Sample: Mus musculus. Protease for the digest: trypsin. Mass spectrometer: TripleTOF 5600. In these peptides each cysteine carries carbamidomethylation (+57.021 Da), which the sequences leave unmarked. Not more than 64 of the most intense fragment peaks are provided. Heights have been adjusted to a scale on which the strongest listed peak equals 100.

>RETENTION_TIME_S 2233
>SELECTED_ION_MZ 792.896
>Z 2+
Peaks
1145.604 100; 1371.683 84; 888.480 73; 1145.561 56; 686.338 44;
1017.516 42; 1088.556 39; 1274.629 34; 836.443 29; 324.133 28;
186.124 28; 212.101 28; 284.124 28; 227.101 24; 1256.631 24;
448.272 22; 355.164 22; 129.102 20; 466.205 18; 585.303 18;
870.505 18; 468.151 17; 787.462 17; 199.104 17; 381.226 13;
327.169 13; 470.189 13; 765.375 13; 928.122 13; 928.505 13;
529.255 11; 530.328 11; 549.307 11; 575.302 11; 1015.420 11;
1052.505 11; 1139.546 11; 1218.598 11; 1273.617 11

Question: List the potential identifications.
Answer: NVPEGAETEQELIR [0.99]

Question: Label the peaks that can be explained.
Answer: a2 = 186.12, internal PE = 227.10, internal PEG = 284.12, y4 = 530.33, y12 2+ = 686.34, y7 = 888.48, y8 = 1017.52, y9 = 1088.56, y10 = 1145.56, y11-H2O = 1256.63, y11 = 1274.63, y12 = 1371.68

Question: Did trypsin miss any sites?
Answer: Missed cleavages: none.

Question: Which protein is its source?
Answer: Centrosomal protein of 290 kDa (Cep290, Q6A078), residues 2320 to 2333.

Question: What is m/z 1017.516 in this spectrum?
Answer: The identity of the m/z 1017.516 peak is y8: the last 8 residues (ETEQELIR), charge 1+.

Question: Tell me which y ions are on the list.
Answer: y4, y7, y8, y9, y10, y11 and y12.